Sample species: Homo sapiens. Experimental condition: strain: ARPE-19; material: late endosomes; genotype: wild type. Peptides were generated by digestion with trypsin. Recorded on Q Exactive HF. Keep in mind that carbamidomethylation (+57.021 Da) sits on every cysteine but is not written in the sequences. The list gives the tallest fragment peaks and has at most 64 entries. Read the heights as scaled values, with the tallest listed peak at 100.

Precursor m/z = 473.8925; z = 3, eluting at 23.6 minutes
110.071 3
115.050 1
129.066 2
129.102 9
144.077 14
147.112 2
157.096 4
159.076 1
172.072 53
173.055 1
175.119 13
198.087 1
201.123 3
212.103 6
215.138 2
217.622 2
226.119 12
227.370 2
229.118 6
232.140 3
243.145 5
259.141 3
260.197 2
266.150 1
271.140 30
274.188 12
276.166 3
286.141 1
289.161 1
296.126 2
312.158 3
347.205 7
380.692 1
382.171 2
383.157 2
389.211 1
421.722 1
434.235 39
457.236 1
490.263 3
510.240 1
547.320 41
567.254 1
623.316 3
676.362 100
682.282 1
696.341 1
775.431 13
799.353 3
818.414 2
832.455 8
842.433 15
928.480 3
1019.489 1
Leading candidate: GNTQATSHSFDVR (prob. 0.99)
PTMs: none
Molecular formula: C58H90N20O22
Precursor error: +1.3 ppm
Bonds covered: 7 of 12
Species: Homo sapiens
Neutral mass: 1418.656 Da
Interpreted peaks:
110.071 3 immonium H
115.050 1 ?
129.066 2 ?
129.102 9 ?
144.077 14 a2
147.112 2 ?
157.096 4 ?
159.076 1 ?
172.072 53 b2
173.055 1 ?
175.119 13 y1
198.087 1 ?
201.123 3 ?
212.103 6 ?
215.138 2 ?
217.622 2 ?
226.119 12 ?
227.370 2 ?
229.118 6 ?
232.140 3 ?
243.145 5 ?
259.141 3 ?
260.197 2 ?
266.150 1 ?
271.140 30 ?
274.188 12 y2
276.166 3 ?
286.141 1 ?
289.161 1 ?
296.126 2 ?
312.158 3 y5²⁺
347.205 7 ?
380.692 1 y6²⁺
382.171 2 ?
383.157 2 ?
389.211 1 y3
421.722 1 ?
434.235 39 ?
457.236 1 ?
490.263 3 ?
510.240 1 y9²⁺
547.320 41 ?
567.254 1 ?
623.316 3 y5
676.362 100 ?
682.282 1 ?
696.341 1 ?
775.431 13 ?
799.353 3 ?
818.414 2 ?
832.455 8 ?
842.433 15 ?
928.480 3 ?
1019.489 1 y9